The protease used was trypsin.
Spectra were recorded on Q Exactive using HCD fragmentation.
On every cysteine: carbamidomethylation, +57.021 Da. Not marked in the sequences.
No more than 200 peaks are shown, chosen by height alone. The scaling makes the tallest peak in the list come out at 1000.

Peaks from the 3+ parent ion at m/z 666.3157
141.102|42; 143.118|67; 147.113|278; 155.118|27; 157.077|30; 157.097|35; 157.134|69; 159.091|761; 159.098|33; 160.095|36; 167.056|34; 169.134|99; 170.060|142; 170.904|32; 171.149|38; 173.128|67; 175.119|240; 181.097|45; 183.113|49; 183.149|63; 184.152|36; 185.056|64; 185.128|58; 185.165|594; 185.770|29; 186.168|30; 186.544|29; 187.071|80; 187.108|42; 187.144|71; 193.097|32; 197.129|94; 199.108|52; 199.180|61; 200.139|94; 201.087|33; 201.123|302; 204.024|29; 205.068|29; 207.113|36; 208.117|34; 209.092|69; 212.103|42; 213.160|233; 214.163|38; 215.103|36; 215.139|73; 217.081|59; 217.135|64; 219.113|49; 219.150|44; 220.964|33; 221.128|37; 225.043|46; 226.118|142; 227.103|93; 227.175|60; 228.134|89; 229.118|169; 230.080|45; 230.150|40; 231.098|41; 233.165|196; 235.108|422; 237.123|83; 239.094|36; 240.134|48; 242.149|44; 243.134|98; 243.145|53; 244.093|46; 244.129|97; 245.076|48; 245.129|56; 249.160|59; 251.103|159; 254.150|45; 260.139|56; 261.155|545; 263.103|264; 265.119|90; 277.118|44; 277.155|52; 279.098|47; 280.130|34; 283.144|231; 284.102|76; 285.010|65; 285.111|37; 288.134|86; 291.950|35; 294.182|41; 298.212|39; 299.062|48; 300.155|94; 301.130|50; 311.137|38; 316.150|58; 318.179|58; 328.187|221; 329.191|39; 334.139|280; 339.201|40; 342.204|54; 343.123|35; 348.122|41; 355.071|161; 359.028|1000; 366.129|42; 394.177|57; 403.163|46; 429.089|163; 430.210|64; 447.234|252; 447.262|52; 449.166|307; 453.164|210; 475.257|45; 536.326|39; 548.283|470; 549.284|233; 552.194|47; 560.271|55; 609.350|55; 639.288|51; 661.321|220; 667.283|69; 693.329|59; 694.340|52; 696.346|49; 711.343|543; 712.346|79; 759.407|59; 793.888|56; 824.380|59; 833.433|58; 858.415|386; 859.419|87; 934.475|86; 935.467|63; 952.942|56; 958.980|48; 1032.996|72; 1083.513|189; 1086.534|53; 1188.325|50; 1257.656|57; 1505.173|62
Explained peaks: 147.11 y1, 261.16 y2, 447.23 y3, 548.28 y4, 711.34 y5, 858.42 y6, 1086.53 y8, 213.16 b2, 328.19 b3, 475.26 b4, 661.32 b6, 824.38 b7, 243.15 y2-H2O, 244.13 y2-NH3, 430.21 y3-NH3, 693.33 y5-H2O, 185.17 a2, 447.26 a4, 316.15 internal SDL, 334.14 internal DFA, 348.12 internal DYS-H2O, 366.13 internal DYS, 449.17 internal DFAD, 159.09 W immonium, 160.10 W immonium M+1, 186.17 a2 M+1, 214.16 b2 M+1, 329.19 b3 M+1, 549.28 y4 M+1, 712.35 y5 M+1, 859.42 y6 M+1
ID: LVDFADYSDLFYTWNK
Chance of being right: 99%
Elemental formula: C96H129N19O28
Error: -0.1 ppm
Cleavages seen: 12 of 15
Precursor neutral mass: 1995.925 Da